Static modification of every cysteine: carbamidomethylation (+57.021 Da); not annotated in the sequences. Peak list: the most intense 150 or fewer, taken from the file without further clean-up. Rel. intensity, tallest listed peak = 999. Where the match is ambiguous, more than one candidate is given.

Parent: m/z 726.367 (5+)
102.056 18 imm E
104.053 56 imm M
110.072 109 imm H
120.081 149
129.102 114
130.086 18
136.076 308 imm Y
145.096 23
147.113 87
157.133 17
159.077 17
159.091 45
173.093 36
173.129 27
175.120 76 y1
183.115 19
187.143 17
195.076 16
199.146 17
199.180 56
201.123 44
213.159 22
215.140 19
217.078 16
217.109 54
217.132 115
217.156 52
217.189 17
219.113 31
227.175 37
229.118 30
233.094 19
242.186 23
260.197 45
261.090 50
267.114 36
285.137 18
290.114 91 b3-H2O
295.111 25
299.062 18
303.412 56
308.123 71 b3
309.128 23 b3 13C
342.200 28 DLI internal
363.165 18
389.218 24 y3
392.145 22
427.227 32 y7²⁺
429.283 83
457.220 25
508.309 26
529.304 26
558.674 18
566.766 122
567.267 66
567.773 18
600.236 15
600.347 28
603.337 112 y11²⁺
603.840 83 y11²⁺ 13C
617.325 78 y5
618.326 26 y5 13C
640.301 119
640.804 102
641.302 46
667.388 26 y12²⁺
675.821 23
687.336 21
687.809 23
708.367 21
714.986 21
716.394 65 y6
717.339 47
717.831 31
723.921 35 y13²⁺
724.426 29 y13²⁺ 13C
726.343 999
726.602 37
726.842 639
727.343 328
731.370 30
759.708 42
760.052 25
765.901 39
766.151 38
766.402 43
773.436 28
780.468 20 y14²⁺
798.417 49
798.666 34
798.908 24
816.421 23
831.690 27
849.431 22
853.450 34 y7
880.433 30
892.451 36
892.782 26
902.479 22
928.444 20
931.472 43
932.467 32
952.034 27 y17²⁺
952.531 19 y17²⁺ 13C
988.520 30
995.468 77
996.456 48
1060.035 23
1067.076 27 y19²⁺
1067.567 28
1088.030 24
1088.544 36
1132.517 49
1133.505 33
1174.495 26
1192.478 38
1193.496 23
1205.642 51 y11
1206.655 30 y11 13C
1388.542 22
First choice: GSYMEVEDNRSQVETDDLILKPGVVHVIDVDR (prob. 90%)
Modifications: none
Formula: C155H251N43O55S
Calculated mass: 3626.7886 Da
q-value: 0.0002
Source protein: Aquaporin-4 (AQP4, P55087)
Protein positions: 275-306
Observed mass: 3626.799 Da
Residues the ladder does not order: G1-Y3, M4-V13, E14-T15, D16-L18, P22-V25, I28-D29, V30-D31

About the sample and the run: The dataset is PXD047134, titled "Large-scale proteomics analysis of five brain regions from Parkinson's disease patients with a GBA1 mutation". Biological source: Homo sapiens. Sample details: material: brain tissue; clinical group: idiopathic Parkinson's disease. The protease here was trypsin. Fragmentation was carried out by HCD, with Q Exactive HF as the instrument.